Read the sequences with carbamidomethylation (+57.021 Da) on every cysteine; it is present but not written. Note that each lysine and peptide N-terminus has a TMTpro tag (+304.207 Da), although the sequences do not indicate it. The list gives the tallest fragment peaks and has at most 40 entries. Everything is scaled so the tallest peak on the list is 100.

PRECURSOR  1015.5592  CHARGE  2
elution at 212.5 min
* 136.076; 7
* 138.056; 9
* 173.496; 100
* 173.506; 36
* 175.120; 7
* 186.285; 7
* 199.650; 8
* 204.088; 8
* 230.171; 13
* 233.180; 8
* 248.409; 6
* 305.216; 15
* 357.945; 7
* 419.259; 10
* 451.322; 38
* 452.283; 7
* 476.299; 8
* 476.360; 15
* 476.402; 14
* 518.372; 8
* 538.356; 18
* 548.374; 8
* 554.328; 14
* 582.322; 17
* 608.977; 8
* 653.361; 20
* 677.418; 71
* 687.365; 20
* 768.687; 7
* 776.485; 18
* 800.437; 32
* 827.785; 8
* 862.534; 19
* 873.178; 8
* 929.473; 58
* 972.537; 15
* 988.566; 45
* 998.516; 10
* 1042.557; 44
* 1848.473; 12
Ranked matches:
1. NYAFEIPDVPEK (0.99)
Modifications: only the fixed ones; Elemental formula: C82[13C]14H146N16[15N]4O27; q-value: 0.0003; Protein's organism: Mus musculus; Measured neutral mass: 2029.104 Da
Fragment ions:
imm Y	136.076
tag ion	305.216
b1	419.259
y1	451.322
a2	554.328
b2	582.322
b3	653.361
y3	677.418
y4	776.485
b4	800.437
b5	929.473
y6	988.566
b6	1042.557

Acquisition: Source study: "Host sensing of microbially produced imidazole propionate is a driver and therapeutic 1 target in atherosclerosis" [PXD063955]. Species of origin: Mus musculus. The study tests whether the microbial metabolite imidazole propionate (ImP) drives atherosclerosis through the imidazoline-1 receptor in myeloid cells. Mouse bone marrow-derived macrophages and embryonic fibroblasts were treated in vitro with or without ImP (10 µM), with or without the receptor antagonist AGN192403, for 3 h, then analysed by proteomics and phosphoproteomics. Enzymatic digestion was performed using trypsin. How were the spectra acquired? On Orbitrap Fusion, using HCD.